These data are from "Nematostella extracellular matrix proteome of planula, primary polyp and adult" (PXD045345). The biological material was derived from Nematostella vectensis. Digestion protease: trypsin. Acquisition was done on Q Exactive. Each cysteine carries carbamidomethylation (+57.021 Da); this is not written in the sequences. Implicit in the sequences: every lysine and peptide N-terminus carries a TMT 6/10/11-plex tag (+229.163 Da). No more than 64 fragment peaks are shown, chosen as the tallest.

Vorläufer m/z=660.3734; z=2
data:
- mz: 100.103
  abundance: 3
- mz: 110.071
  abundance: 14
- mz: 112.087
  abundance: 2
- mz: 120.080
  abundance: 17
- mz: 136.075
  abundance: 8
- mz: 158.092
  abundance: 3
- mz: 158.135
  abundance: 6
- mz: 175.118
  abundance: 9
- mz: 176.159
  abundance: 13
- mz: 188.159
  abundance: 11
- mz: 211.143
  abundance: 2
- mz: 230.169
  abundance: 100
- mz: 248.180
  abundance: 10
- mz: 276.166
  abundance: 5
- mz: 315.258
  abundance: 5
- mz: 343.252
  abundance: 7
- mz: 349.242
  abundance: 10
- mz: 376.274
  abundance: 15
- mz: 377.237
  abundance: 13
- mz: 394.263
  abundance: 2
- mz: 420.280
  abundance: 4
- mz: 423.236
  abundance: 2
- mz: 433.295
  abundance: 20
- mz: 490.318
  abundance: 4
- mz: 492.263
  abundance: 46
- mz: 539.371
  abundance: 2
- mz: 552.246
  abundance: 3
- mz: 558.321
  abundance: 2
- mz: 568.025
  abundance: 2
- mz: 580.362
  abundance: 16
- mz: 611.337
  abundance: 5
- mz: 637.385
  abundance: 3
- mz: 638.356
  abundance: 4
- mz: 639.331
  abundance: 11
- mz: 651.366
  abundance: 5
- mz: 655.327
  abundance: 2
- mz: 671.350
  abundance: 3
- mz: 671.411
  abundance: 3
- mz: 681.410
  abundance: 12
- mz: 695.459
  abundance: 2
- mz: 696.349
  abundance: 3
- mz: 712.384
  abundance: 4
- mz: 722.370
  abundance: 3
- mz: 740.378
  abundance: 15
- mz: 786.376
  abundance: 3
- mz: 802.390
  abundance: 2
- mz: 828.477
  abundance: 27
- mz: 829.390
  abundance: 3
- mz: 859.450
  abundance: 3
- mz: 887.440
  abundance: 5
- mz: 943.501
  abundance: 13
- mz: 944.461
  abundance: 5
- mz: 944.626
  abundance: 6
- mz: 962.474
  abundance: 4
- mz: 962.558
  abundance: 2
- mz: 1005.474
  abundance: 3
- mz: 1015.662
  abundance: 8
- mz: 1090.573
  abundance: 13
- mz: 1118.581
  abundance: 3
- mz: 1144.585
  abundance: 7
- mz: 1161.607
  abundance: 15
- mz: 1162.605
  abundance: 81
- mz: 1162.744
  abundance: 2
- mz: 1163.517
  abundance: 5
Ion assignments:
376.27	y1
433.30	y2
580.36	y3
681.41	y4
828.48	y5
943.50	y6
377.24	b1
492.26	b2
639.33	b3
740.38	b4
887.44	b5
944.46	b6
722.37	b4-18
349.24	a1
611.34	a3
712.38	a4
859.45	a5
651.37	precursor-18^2
120.08	immonium F
230.17	intact tag
Top hit: FDFTFGK
Chance of being right: 99%
Runners-up: none
Mods: only the fixed ones | Molecular formula: C59[13C]8H96N10[15N]2O15 | Monoisotopic mass: 1318.7327 Da | Bonds covered: 6 of 6 | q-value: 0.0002 | From protein: non-specific serine/threonine protein kinase (NEMVEDRAFT_v1g130600, A7ST31) | Location: 432-438 | Organism: Nematostella vectensis | Measured neutral mass: 1318.732 Da | Order not fixed by the main ion series: none